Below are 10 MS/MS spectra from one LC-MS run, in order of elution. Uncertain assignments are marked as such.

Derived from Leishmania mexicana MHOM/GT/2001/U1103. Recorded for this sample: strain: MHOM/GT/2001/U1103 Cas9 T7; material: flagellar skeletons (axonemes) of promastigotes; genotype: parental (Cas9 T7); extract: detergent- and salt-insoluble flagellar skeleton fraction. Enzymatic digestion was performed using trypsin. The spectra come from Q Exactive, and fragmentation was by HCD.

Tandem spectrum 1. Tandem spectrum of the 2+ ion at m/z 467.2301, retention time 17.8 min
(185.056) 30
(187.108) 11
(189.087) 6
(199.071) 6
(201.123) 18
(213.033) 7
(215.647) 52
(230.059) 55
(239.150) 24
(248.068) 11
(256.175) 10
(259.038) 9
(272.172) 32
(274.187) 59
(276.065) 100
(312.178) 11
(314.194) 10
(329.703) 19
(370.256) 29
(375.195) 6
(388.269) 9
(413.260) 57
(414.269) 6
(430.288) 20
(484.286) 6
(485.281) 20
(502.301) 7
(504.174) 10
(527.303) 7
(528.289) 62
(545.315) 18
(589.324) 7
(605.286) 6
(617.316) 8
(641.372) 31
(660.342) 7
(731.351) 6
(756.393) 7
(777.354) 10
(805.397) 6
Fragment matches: 430.29: y3 | 545.32: y4 | 329.70: y5^2 | 276.07: b2 | 504.17: b4 | 314.19: y2-NH3 | 413.26: y3-NH3 | 527.30: y4-H2O | 528.29: y4-NH3 | 641.37: y5-NH3 | 756.39: y6-NH3 | 248.07: a2 | 256.18: int VR | 484.29: int IDVR
Likeliest peptide: C[Carbamidomethyl]DIDVRR
Estimated probability: 65%

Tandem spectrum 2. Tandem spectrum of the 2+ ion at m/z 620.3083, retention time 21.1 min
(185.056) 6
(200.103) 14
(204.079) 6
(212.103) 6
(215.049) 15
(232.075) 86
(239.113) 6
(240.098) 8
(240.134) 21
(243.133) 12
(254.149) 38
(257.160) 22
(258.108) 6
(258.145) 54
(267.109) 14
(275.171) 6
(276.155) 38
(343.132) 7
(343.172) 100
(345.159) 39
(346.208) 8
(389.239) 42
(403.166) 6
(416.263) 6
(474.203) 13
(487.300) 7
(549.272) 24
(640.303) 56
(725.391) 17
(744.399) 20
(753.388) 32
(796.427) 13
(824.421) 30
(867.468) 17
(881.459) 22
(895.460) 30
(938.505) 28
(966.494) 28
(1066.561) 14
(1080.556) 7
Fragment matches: none made
Likeliest peptide: no peptide assigned

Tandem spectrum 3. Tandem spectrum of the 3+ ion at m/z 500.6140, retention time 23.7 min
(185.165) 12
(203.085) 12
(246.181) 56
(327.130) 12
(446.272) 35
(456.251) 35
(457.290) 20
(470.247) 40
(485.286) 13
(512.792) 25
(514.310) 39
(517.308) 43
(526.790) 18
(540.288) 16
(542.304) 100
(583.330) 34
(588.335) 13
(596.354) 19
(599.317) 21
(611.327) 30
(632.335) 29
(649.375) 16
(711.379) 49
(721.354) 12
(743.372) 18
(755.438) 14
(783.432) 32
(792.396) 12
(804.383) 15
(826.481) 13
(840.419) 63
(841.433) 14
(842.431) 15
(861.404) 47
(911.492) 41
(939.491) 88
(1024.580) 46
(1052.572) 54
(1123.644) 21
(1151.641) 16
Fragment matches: none made
Likeliest peptide: unidentified

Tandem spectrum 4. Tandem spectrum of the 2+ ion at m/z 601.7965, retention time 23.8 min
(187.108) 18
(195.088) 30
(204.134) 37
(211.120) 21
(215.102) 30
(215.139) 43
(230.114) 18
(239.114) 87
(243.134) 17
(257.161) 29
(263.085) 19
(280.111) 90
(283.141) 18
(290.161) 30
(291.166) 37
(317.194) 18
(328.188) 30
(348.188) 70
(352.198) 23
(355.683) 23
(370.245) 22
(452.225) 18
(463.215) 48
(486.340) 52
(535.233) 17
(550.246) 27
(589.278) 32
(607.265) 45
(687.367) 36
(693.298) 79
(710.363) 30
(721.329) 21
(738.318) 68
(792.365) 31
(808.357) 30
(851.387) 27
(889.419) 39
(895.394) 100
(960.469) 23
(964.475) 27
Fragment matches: 452.23: y4 | 589.28: y5 | 960.47: y9 | 243.13: b2 | 215.14: a2
Likeliest peptide: ELSGNIHYGGR
Estimated probability: 30%

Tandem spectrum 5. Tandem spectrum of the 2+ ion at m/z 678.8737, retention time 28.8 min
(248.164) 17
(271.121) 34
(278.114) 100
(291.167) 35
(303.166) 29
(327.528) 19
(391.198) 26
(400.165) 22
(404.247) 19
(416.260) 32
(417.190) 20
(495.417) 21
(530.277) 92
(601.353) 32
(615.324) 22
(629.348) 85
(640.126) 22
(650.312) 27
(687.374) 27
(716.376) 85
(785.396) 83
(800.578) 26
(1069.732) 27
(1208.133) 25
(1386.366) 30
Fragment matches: none made
Likeliest peptide: unidentified

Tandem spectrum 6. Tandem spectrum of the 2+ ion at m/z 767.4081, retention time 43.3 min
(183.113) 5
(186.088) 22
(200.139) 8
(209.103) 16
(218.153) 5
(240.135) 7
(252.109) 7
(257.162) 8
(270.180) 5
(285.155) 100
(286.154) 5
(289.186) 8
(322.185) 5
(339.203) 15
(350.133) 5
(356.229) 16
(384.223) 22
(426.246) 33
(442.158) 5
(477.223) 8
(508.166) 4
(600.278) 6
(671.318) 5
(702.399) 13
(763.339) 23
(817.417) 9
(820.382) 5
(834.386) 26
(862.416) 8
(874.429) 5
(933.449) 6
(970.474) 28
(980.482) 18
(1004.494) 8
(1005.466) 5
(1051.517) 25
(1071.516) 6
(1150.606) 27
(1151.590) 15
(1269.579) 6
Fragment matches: none made
Likeliest peptide: not identified

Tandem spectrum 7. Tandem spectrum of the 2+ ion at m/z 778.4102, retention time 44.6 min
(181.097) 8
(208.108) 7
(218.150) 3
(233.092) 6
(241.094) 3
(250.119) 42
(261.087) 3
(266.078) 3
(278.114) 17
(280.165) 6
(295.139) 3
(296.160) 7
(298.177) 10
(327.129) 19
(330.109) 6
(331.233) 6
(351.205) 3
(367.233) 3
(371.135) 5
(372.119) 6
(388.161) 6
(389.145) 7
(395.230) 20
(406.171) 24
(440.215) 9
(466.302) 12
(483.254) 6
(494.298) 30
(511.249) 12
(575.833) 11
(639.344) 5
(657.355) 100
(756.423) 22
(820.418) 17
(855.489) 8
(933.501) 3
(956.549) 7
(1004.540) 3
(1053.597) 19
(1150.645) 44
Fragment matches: none made
Likeliest peptide: unidentified

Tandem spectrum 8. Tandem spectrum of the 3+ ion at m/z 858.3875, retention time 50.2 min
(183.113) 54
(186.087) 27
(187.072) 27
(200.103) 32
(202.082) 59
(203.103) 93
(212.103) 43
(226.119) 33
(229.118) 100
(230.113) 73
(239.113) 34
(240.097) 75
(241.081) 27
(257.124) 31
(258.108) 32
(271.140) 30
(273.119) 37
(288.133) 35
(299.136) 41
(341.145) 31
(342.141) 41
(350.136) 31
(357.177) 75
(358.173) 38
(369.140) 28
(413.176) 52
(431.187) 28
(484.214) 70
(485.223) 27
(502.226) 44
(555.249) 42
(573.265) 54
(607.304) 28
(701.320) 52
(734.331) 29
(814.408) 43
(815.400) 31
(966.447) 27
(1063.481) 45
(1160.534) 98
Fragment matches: 202.08: b3 | 273.12: b4 | 431.19: b6 | 502.23: b7 | 573.27: b8 | 701.32: b9 | 814.41: b10 | 229.12: y2-H2O | 357.18: y3-H2O | 815.40: y8-H2O | 342.14: b5-H2O | 413.18: b6-H2O | 484.21: b7-H2O | 555.25: b8-H2O | 186.09: int NA | 187.07: int AD | 200.10: int AQ | 212.10: int TQ-H2O | 230.11: int TQ | 240.10: int QE-H2O | 257.12: int QQ | 258.11: int QE | 271.14: int AAQ | 350.14: int ADY | 358.17: int TQQ
Likeliest peptide: SGGASAAAQITSGSMNADYAASTQQEV
Estimated probability: 90%
Formula: C103H165N31O44S | Mass error: +2.3 ppm | Backbone bonds with an ion: 7 of 26 | Taxon: Leishmania mexicana

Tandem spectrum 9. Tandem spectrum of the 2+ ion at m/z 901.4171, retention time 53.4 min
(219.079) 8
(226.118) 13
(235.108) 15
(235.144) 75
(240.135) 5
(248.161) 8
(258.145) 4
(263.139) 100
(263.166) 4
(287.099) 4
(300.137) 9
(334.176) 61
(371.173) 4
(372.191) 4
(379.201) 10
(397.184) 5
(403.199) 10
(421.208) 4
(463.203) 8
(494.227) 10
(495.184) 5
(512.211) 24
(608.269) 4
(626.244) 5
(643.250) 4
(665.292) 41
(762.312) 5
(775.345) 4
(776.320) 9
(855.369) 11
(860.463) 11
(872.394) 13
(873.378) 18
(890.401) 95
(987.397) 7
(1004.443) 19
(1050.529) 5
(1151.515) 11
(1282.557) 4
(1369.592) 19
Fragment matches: none made
Likeliest peptide: no peptide assigned

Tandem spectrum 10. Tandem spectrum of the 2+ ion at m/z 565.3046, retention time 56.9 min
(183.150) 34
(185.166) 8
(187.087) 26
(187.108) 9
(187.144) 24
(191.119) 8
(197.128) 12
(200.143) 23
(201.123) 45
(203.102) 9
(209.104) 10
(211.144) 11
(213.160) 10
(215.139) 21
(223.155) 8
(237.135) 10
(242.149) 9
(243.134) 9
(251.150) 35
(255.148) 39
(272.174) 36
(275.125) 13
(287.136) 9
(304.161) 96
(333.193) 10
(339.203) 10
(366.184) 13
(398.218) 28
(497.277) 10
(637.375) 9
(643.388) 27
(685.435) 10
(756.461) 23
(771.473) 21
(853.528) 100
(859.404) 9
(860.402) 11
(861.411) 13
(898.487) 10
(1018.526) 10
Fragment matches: none made
Likeliest peptide: no peptide assigned